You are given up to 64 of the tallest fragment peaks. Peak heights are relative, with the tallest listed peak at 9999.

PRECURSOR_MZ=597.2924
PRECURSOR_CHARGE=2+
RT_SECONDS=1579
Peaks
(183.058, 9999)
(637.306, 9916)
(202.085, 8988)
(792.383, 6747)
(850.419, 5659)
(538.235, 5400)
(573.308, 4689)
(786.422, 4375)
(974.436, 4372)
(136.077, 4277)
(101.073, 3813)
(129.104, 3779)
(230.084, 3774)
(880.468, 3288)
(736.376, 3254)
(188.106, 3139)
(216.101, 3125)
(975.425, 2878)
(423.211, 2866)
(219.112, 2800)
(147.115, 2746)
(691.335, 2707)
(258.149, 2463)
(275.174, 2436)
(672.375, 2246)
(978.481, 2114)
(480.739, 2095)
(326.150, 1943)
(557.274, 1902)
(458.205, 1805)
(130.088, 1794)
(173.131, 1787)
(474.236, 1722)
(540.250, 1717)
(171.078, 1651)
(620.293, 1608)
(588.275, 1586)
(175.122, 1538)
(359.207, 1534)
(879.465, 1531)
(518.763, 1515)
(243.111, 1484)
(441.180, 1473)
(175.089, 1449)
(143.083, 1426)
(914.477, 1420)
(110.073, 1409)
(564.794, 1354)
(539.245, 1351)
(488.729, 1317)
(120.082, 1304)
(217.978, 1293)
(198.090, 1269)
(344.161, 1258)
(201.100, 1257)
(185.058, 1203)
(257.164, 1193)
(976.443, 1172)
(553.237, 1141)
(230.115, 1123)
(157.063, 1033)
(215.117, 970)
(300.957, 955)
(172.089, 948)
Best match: NTQNVVDTM[+15.9949]R - 99%
Modified residues: oxidation on M9
Elemental formula: C46H80N16O19S
Theoretical neutral mass: 1192.5506 Da
Precursor mass error: +16.4 ppm
Intensity explained: 42%
Cleavages seen: 7 of 9
Measured neutral mass: 1192.570 Da
Order not shown by the fragments: N1-T2, T8-M9
Peaks accounted for:
ion	m/z
immonium Q	101.073
y1	175.122
a2	188.106
b2-H2O	198.090
b2	216.101
b3-H2O	326.150
b3	344.161
y3-CH4SO	359.207
y3	423.211
b4-NH3	441.180
b4	458.205
y4-CH4SO	474.236
y8-H2O^2	480.739
y4	538.235
b5-NH3	540.250
b5	557.274
y5-CH4SO	573.308
y5	637.306
y6-CH4SO	672.375
y6	736.376
y7-CH4SO	786.422
y7	850.419
y8-CH4SO	914.477
y8	978.481

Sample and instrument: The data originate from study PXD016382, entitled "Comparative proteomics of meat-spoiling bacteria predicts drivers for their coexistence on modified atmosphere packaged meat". Recorded for this sample: material: bacterial cells; medium: meat simulation medium; time: exponential growth phase. Cleavage enzyme: trypsin. Instrument: Q Exactive HF-X; fragmentation: HCD.